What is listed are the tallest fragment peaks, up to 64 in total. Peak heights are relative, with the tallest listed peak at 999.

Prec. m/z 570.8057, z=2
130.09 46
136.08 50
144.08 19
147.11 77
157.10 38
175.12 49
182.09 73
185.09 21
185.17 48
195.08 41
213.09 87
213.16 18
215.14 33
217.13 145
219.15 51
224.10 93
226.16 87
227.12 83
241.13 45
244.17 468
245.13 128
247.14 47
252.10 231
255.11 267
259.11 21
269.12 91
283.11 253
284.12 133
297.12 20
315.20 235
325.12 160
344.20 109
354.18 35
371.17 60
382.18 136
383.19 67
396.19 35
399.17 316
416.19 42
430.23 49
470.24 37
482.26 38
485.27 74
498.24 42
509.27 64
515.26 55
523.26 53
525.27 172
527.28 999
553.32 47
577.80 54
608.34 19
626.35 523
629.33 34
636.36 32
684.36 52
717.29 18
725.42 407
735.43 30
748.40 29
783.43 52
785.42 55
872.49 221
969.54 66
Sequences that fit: {"[Carbamidomethyl]-NPFVVPDAPK": "likely, 75%"}
Precursor neutral mass: 1139.597 Da
Peak labels: 147.11 is y1+, 244.17 is y2+, 315.20 is y3+, 430.23 is y4+, 527.28 is y5+, 626.35 is y6+, 725.42 is y7+, 872.49 is y8+, 969.54 is y9+, 485.27 is y9++, 269.12 is b2+, 416.19 is b3+, 515.26 is b4+, 130.09 is y1-NH3+, 226.16 is y2-H2O+, 509.27 is y5-H2O+, 608.34 is y6-H2O+, 252.10 is b2-NH3+, 399.17 is b3-NH3+, 498.24 is b4-NH3+, 144.08 is a1+, 241.13 is a2+, 185.09 is int PD-CO, 213.09 is int PD, 217.13 is int PF-CO, 219.15 is int FV-CO, 245.13 is int PF, 247.14 is int FV, 284.12 is int PDA, 344.20 is int PFV, 383.19 is int VPDA

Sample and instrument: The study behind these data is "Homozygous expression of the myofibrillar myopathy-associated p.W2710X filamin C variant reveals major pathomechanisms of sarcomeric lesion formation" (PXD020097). The sample was obtained from Mus musculus. The study examines homozygous knock-in mice carrying the myofibrillar myopathy-associated filamin C p.W2711X truncation to uncover mechanisms of sarcomeric lesion formation. Type I and type II fibers were laser-microdissected from soleus muscle of homozygous and wild-type mice and compared by label-free spectral-counting proteomics. The sample: material: soleus muscle fiber sarcoplasm, laser-microdissected; extract: tryptic digest. Digestion protease: trypsin. Data acquired on Q Exactive.